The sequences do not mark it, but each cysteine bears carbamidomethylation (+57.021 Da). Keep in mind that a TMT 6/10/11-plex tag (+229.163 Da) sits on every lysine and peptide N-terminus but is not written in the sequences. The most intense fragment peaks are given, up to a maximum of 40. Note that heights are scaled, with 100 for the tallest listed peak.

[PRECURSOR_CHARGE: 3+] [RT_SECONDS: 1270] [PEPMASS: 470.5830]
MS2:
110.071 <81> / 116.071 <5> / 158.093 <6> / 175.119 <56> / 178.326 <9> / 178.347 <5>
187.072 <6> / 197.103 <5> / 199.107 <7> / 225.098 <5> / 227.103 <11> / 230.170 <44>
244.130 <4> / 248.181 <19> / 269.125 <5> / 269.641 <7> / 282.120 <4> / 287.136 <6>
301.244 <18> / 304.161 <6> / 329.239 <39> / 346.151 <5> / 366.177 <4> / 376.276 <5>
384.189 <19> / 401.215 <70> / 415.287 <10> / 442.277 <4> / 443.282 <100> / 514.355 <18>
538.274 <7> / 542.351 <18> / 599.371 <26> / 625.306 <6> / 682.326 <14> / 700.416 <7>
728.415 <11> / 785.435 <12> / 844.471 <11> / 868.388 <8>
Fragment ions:
| m/z | ion |
|---|---|
| 175.119 | y1+ |
| 304.161 | y2+ |
| 401.215 | y3+ |
| 538.274 | y4+ |
| 269.641 | y4++ |
| 625.306 | y5+ |
| 682.326 | y6+ |
| 868.388 | y8+ |
| 329.239 | b1+ |
| 443.282 | b2+ |
| 542.351 | b3+ |
| 599.371 | b4+ |
| 728.415 | b5+ |
| 785.435 | b6+ |
| 158.093 | y1-NH3+ |
| 287.136 | y2-NH3+ |
| 384.189 | y3-NH3+ |
| 301.244 | a1+ |
| 415.287 | a2+ |
| 514.355 | a3+ |
| 700.416 | a5+ |
| 187.072 | internal GE |
| 197.103 | internal SH-CO |
| 199.107 | internal PE-CO |
| 225.098 | internal SH |
| 227.103 | internal PE |
| 282.120 | internal GSH |
| 110.071 | imm H |
| 230.170 | cleaved tag |
Candidate: VNVGEGSHPER
P(correct): 0.99
Calculated monoisotopic mass: 1408.7262 Da | Precursor error: +0.7 ppm | Matched intensity: 89% | Cleavages seen: 10 of 10 | Species: Homo sapiens | Neutral mass: 1408.727 Da | Order not fixed by the main ion series: none

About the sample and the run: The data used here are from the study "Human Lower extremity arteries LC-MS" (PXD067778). The sample under study is from Homo sapiens. Conditions of this sample: material: lower extremity artery. Proteins were proteolysed with trypsin. Precursors were fragmented using HCD; instrument: TripleTOF 5600.